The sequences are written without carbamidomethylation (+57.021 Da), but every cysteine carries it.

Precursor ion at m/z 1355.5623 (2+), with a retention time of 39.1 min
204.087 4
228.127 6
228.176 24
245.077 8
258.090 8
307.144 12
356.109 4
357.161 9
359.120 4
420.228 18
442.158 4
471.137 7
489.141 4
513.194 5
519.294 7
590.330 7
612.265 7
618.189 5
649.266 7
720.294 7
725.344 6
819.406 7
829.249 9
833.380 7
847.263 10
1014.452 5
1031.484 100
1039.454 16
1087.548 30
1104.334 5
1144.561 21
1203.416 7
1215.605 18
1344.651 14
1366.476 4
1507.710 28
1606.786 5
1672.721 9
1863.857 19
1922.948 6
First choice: EDEDENDPCVYEALPDNDAVLCK (0.99)
Precursor mass error: +1.6 ppm | Order taken from the database: E1-D2, E3-D4, N6-D7, P8-C9, P15-D16, N17-D18, C22-K23
Annotation: 307.144 y2, 420.228 y3, 519.294 y4, 590.330 y5, 819.406 y7, 1031.484 y9, 1144.561 y10, 1215.605 y11, 1344.651 y12, 1507.710 y13, 1606.786 y14, 1863.857 y16, 245.077 b2, 489.141 b4, 618.189 b5, 847.263 b7, 1104.334 b9, 1203.416 b10, 1366.476 b11, 1014.452 y9-NH3, 356.109 b3-H2O, 471.137 b4-H2O, 829.249 b7-H2O, 258.090 int(PC), 357.161 int(PCV), 359.120 int(DEN), 442.158 int(PDND), 513.194 int(PDNDA), 612.265 int(PDNDAV), 649.266 int(PCVYE)

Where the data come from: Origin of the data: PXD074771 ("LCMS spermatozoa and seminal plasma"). Material from Equus caballus was analysed. Enzyme: trypsin. Note that the data were acquired on Q Exactive HF with HCD fragmentation.